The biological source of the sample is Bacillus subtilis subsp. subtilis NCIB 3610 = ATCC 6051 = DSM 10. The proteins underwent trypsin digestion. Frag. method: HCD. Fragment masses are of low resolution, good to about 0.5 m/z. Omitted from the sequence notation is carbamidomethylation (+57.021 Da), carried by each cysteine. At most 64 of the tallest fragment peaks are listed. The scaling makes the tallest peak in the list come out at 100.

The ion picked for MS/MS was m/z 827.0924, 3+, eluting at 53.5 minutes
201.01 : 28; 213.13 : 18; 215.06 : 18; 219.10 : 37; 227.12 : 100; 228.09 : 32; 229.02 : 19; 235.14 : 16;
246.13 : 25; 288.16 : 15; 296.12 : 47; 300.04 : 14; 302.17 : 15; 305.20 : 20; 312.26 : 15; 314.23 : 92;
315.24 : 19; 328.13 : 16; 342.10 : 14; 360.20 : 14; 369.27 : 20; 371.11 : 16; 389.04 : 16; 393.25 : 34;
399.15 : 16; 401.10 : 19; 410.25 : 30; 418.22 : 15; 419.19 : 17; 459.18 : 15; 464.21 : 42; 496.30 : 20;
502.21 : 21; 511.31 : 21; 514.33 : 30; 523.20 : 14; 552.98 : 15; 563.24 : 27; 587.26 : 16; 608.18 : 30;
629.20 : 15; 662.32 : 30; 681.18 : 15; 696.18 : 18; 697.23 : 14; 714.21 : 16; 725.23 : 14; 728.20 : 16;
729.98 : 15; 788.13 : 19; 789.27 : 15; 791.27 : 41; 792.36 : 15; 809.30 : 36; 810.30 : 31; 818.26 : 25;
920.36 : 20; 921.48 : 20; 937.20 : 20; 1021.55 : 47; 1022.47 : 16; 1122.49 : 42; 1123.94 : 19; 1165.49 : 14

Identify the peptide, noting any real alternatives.
QKAAPSAFTKGQVM[Oxidation]ILANSESER, 99%

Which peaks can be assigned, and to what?
* 1165.49 = y10
* 725.23 = y13(2+) +GQV
* 662.32 = y18(3+)
* 328.13 = b3 +QKA
* 399.15 = b4 +A
* 496.30 = b5 +P
* 608.18 = b12(2+)
* 788.13 = b15(2+) +VM[Oxidation]I
* 587.26 = b17(3+) +LA
* 937.20 = b18(2+) +N
* 502.21 = y4-18

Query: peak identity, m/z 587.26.
The annotation at m/z 587.26 is b17(3+), which stands for the first 17 residues (QKAAPSAFTKGQVMILA), charge 3+.

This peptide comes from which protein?
PksB (pksB, Q0PEX7), residues 1257 to 1279.

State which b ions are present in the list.
b3, b4, b5, b12, b15, b17 and b18.